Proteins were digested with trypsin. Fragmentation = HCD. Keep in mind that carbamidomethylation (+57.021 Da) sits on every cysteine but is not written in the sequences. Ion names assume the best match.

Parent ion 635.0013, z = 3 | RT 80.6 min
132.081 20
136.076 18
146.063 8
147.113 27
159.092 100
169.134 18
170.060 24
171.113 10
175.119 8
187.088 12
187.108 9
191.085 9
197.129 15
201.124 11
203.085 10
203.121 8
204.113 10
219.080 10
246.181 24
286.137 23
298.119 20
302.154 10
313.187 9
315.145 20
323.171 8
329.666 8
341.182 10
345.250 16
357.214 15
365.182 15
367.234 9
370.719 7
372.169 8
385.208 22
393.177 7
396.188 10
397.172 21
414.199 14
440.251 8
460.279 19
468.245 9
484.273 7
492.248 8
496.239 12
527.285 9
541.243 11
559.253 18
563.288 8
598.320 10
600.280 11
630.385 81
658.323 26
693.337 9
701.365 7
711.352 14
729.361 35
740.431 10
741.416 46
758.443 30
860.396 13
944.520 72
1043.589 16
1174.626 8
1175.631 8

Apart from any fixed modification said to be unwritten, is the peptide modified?
Nope.

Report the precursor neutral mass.
Result 1901.982 Da; calc: (m/z − 1.00728) × 3.

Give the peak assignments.
147.11  y1
159.09  immonium W
169.13  internal PV-CO
171.11  internal VA
191.09  a2
197.13  internal PV
203.09  internal AM
219.08  b2
246.18  y2
302.15  internal VAM
315.15  internal WQ
341.18  internal SGPV
345.25  y3
367.23  internal PVVA
370.72  y7-H2O++
372.17  internal WQG
385.21  internal GLDV
414.20  internal QGLD
460.28  y4
541.24  b6-H2O
559.25  b6
630.39  y6
658.32  b7
701.37  a8
711.35  b8-H2O
729.36  b8
740.43  y7-H2O
741.42  y7-NH3
758.44  y7
860.40  b9
944.52  y8
1043.59  y9
1174.63  y10
1175.63  y10 isotope

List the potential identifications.
MSSGPVVAMVWQGLDVVK (confident, 99%)

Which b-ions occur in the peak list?
b2, b6, b7, b8 and b9.

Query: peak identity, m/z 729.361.
The identity of the m/z 729.361 peak is b8: the first 8 residues (MSSGPVVA), charge 1+.

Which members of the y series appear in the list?
y1, y2, y3, y4, y6, y7, y8, y9 and y10.

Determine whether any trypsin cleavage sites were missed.
The peptide contains none.